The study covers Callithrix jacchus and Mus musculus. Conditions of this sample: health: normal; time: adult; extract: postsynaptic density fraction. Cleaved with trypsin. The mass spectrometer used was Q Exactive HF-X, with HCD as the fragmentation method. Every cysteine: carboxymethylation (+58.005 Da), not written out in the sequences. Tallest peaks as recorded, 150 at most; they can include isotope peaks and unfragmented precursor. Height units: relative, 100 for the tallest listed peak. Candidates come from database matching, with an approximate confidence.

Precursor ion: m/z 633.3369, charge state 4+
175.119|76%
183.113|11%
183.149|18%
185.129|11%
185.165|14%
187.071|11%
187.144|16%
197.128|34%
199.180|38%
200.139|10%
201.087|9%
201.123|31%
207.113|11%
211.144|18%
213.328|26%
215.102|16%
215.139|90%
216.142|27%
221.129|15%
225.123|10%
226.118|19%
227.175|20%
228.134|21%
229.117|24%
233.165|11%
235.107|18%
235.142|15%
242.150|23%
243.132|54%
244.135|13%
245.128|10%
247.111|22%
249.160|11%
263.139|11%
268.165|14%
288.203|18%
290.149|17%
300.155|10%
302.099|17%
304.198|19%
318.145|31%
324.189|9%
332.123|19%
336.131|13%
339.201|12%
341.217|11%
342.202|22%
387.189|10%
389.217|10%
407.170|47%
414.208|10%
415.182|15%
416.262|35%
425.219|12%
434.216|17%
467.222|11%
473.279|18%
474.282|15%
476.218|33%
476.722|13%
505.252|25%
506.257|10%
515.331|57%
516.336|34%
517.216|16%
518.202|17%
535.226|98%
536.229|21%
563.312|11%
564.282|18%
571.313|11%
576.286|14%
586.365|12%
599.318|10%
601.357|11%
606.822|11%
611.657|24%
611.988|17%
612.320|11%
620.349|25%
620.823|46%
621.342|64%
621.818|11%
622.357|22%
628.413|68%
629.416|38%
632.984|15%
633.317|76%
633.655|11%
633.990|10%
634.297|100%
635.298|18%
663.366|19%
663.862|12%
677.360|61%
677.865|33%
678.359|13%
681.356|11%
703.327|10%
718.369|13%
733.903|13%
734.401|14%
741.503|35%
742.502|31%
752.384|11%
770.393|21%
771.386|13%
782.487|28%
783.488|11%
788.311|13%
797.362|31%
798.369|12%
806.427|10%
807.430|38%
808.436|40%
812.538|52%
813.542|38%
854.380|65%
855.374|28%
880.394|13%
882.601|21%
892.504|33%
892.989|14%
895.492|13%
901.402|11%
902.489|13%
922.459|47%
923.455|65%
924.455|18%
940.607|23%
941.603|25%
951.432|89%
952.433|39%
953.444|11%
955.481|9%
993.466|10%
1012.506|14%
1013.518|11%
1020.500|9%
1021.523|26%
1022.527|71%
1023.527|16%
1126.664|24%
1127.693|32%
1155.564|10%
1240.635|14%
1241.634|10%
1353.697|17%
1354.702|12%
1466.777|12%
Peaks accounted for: y1 +R (175.12), y2 +C (336.13), y3 +A (407.17), y4 +Q (535.23), y6 +YV (797.36), y7 +G (854.38), y8 +P (951.43), y8(2+) (476.22), y20(3+) (806.43), b3 +LYH (414.21), b5 +CK (703.33), b5(3+) (235.11), b9(2+) (564.28), b10 +I (1240.64), b10(2+) (620.82), b11 +L (1353.70), b11(2+) (677.36), b12(2+) +I (733.90), y4-H2O (517.22), y4-NH3 (518.20), a2 (249.16), int. LPG (268.17), int. PGY (318.15), int. DIL (342.20), y8(2+) 13C (476.72), y4 13C (536.23), b11(2+) 13C (677.87), b12(2+) 13C (734.40), y6 13C (798.37), y8 13C (952.43), y8 13C2 (953.44), b10 13C (1241.63), b11 13C (1354.70)
Proposed peptide: LYHCKPLVDILILPGYVQACR, very high
PTMs: only the fixed ones; Error: +2.4 ppm; Intensity explained: 27%; Backbone bonds with an ion: 14 of 20; Termini: one end was not made by the enzyme